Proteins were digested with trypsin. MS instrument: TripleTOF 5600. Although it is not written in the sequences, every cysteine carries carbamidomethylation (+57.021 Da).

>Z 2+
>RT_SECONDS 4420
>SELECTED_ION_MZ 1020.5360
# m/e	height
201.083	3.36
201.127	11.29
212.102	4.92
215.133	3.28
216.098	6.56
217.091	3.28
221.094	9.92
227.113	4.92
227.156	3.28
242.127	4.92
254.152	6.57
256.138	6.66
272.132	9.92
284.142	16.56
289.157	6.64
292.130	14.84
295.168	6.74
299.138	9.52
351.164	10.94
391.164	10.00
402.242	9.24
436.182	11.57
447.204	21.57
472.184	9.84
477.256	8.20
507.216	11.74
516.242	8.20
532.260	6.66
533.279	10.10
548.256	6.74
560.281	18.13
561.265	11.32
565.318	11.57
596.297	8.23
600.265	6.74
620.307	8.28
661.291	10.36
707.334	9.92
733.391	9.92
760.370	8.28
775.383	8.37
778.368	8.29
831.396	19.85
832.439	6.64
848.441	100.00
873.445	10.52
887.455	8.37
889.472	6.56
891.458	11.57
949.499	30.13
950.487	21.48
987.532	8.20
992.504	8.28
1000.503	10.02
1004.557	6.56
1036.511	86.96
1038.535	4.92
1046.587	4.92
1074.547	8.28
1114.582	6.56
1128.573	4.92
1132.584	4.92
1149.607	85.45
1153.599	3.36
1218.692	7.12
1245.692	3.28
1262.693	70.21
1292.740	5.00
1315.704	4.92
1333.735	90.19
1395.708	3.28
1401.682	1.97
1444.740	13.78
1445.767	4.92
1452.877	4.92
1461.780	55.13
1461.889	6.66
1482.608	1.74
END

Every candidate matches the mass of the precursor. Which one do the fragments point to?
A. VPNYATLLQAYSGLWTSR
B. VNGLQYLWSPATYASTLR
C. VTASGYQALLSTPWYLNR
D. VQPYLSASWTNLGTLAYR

C

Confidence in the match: confident, 99%
Matched peaks: b2 201.13 | internal-ASG 216.10 | internal-GY 221.09 | b3-18 254.15 | y2-17 272.13 | internal-PW 284.14 | y2 289.16 | internal-YQ 292.13 | y3 402.24 | internal-SGYQ 436.18 | internal-PWY 447.20 | b6-18 561.27 | y4 565.32 | b7 707.33 | b8-18 760.37 | b8 778.37 | y14-18^2+ 832.44 | y6 848.44 | b9-18 873.45 | b9 891.46 | y7 949.50 | b10-17 987.53 | b10 1004.56 | y8 1036.51 | b11-17 1074.55 | y9-17 1132.58 | y9 1149.61 | y10 1262.69 | y11-18 1315.70 | y11 1333.74 | y12-17 1444.74 | y12 1461.78